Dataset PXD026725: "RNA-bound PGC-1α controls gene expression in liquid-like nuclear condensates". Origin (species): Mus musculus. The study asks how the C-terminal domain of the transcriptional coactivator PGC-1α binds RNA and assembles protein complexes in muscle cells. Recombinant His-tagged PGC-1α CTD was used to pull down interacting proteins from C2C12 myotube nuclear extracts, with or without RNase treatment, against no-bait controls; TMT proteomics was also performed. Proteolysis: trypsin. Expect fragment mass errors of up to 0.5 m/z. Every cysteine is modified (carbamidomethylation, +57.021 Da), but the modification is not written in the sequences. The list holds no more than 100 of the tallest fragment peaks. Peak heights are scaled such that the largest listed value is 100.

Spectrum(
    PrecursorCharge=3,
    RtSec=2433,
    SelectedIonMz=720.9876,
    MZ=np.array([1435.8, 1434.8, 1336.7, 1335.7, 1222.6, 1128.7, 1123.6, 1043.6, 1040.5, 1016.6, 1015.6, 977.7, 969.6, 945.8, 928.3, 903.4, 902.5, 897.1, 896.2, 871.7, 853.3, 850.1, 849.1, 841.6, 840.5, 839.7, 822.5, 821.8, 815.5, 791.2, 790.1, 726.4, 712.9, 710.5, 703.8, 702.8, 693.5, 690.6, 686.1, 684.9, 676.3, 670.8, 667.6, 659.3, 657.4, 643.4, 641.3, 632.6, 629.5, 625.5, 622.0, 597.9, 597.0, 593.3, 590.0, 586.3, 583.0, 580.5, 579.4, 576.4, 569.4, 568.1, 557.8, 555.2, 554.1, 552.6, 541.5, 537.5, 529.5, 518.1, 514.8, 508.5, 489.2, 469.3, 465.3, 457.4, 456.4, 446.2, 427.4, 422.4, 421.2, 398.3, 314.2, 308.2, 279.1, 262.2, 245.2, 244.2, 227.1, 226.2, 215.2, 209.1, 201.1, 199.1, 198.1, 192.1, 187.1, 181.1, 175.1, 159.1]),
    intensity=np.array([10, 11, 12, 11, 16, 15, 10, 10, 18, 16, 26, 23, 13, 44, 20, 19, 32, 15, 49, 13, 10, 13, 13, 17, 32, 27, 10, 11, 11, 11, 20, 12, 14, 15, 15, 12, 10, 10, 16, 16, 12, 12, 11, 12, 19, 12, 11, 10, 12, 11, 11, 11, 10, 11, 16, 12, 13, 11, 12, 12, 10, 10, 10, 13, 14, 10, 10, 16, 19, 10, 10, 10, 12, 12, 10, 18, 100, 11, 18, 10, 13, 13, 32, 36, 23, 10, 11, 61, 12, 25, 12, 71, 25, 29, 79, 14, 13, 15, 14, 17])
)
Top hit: MM[+15.9949]WGSDPYHAEPQQAATPK (very likely, 85%); M[+15.9949]MWGSDPYHAEPQQAATPK (long shot, 15%)
Calculated mass: 2159.9405 Da
Error: +0.2 ppm
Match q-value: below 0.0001
Taxon: Mus musculus
Residues whose order the peaks leave open: G4-P7, Y8-H9, P12-Q13, Q14-T17, P18-K19
Fragment ions (best match): 244.2 = y(2), 308.2 = y(6)++, 840.5 = y(8), 1015.6 = y(18)++, 226.2 = y(2)-H2O, 279.1 = b(2), 1040.5 = y(10), 841.6 = y(8) isotope, 159.1 = imm. W, 849.1 = y(16)++, 969.6 = y(9), 670.8 = y(12)++, 469.3 = y(5)-H2O, 726.4 = y(7)-NH3, 465.3 = b(3), 597.0 = b(10)++